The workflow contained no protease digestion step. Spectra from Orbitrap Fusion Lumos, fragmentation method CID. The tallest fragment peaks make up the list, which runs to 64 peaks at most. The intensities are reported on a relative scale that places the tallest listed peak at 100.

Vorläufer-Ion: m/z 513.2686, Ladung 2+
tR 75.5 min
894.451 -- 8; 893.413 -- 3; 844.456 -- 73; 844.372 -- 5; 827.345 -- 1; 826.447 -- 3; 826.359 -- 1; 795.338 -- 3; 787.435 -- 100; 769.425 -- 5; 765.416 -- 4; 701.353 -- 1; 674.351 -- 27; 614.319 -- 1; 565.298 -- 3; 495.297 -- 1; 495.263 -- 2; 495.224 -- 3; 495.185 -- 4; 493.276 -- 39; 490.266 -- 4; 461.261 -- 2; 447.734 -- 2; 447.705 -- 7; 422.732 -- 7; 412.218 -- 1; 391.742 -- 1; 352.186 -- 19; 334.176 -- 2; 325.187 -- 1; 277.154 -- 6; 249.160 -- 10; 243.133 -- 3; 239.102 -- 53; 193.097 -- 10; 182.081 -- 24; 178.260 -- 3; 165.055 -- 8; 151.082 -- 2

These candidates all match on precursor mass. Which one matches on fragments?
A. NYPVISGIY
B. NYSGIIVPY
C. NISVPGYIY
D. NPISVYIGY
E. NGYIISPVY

Best fit: D
How many b and y ions match? 4 for A, 2 for B, 2 for C, 10 for D and 2 for E.

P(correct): 0.99
Interpreted peaks: y1 182.081; y2 239.102; int YI-CO 249.160; int YI 277.154; b3 325.187; y3-H2O 334.176; y3 352.186; b4 412.218; b5-H2O 493.276; y5 614.319; b6 674.351; y6 701.353; b7-H2O 769.425; b7 787.435; b8-H2O 826.447; b8 844.456